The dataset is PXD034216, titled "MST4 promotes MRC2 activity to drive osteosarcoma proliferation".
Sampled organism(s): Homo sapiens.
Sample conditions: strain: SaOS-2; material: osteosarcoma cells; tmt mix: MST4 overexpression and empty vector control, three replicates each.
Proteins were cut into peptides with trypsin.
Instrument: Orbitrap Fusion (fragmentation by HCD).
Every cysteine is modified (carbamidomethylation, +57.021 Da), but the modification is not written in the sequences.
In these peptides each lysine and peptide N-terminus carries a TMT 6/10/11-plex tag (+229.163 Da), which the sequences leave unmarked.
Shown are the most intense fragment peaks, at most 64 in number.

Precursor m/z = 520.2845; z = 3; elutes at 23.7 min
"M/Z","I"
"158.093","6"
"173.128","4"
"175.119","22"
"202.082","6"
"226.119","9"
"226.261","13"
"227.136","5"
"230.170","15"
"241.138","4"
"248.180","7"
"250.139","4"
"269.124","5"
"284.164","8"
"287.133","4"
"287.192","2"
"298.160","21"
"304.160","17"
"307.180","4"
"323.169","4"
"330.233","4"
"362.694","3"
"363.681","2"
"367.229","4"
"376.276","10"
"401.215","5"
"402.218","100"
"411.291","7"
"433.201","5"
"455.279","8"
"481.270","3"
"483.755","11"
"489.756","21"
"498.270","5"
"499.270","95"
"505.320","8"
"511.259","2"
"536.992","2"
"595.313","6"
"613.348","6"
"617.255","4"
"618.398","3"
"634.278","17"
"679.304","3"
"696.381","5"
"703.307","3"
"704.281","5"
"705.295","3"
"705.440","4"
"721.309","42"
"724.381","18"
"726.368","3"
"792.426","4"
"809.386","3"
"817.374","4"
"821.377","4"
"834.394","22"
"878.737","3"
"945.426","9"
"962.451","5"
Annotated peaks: 376.28: y1; 505.32: y2; 618.40: y3; 705.44: y4; 367.23: b1; 481.27: b2; 241.14: b2^2+; 595.31: b3; 298.16: b3^2+; 363.68: b4^2+; 230.17: whole tag
Assignment: HNNMQSLEK
Estimated probability: 90%
Calculated mass: 1557.8339 Da | Backbone bonds with an ion: 8 of 8 | Protein match: Serine palmitoyltransferase 2 (SPTLC2, O15270) | Position in protein: 282-290 | Protein's organism: Homo sapiens | Residues the ladder does not order: none